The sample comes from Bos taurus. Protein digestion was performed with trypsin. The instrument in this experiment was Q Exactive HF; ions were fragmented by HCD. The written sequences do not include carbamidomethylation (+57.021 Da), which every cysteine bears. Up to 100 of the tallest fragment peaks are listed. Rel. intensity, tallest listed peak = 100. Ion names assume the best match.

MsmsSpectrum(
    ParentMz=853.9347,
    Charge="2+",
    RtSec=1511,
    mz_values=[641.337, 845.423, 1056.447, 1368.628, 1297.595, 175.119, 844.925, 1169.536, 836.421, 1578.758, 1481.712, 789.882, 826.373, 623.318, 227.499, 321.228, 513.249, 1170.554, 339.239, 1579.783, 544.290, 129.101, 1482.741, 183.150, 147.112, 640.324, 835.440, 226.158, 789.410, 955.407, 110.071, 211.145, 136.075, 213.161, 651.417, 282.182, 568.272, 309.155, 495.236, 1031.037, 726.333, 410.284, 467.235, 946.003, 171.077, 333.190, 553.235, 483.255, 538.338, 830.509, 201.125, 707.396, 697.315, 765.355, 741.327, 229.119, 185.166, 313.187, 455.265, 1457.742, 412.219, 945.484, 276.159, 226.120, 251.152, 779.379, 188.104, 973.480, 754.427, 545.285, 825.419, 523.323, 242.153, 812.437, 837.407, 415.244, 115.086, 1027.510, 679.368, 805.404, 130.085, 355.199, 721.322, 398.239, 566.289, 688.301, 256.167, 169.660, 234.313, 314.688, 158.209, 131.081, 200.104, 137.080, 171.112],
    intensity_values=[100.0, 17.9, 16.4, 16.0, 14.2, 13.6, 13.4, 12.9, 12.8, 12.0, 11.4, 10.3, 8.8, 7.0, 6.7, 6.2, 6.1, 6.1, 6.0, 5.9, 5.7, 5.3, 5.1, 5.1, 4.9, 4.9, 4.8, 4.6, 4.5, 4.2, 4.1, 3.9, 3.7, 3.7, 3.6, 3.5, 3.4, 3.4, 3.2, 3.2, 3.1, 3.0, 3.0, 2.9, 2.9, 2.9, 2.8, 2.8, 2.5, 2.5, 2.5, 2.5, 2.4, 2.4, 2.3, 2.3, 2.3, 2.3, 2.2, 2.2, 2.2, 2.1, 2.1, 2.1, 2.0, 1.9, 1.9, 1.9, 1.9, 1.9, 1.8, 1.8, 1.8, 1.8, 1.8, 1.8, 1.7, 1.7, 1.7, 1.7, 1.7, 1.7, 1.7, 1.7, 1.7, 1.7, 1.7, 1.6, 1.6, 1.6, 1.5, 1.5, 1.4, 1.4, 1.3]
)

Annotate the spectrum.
[(175.119, "y_1+"), (568.272, "y_4+"), (697.315, "y_5+"), (826.373, "y_6+"), (955.407, "y_7+"), (1056.447, "y_8+"), (1169.536, "y_9+"), (1297.595, "y_10+"), (1368.628, "y_11+"), (1481.712, "y_12+"), (1578.758, "y_13+"), (789.882, "y_13++"), (226.158, "b_2+"), (339.239, "b_3+"), (410.284, "b_4+"), (538.338, "b_5+"), (651.417, "b_6+"), (321.228, "b_3-H2O+"), (844.925, "precursor-H2O++"), (845.423, "precursor-NH3++"), (282.182, "internal PLA"), (313.187, "internal LAQ"), (523.323, "internal PLAQL"), (136.075, "immonium Y")]

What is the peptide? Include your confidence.
KPLAQLTEEETYER [99%]